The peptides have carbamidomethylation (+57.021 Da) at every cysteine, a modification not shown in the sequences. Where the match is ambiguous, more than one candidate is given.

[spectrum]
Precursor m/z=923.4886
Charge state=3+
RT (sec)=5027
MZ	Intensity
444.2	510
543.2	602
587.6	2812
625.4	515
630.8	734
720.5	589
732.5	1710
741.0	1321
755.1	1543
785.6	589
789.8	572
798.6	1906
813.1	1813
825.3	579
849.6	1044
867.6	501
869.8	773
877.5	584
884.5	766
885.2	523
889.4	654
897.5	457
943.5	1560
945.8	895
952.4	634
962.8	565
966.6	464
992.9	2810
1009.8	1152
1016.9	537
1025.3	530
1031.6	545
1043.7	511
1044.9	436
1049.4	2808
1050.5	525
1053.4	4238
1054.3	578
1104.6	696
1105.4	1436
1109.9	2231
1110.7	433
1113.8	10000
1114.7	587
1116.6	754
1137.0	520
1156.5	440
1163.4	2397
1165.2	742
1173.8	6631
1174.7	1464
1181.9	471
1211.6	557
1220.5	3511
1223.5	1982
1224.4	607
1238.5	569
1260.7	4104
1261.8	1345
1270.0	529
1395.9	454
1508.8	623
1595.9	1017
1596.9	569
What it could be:
1. DDVNVEIVFLHNISPNLELEALFK 99%
Modifications: none | Chemical formula: C127H198N30O39 | Intensity explained: 66% | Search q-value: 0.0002
Fragment assignments: [(444.2, "b_4"), (543.2, "b_5"), (587.6, "y_10^2"), (720.5, "y_6"), (755.1, "b_13^2"), (785.6, "b_7"), (798.6, "b_14^2"), (813.1, "y_14^2"), (849.6, "y_7"), (867.6, "b_8-17"), (869.8, "y_15^2"), (884.5, "b_8"), (943.5, "y_16^2"), (962.8, "y_8"), (992.9, "y_17^2"), (1025.3, "b_18^2"), (1031.6, "b_9"), (1049.4, "y_18^2"), (1113.8, "y_19^2"), (1163.4, "y_20^2"), (1173.8, "y_10"), (1174.7, "y_10 M+1"), (1181.9, "b_21^2"), (1220.5, "y_21^2"), (1238.5, "b_22^2"), (1260.7, "y_11"), (1261.8, "y_11 M+1"), (1270.0, "y_22^2"), (1395.9, "b_12"), (1508.8, "b_13"), (1595.9, "b_14"), (1596.9, "b_14 M+1")]

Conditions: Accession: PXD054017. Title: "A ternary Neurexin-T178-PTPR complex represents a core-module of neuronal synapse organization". The study's record names Mus musculus and Rattus norvegicus. The sample: material: brain membrane fraction; treatment: affinity purification with anti-NRX1-3; method: Orbitrap Elite, CID top10. The peptides come from proteins digested with trypsin. The spectra were recorded with CID fragmentation. Expect fragment mass errors of up to 0.5 m/z.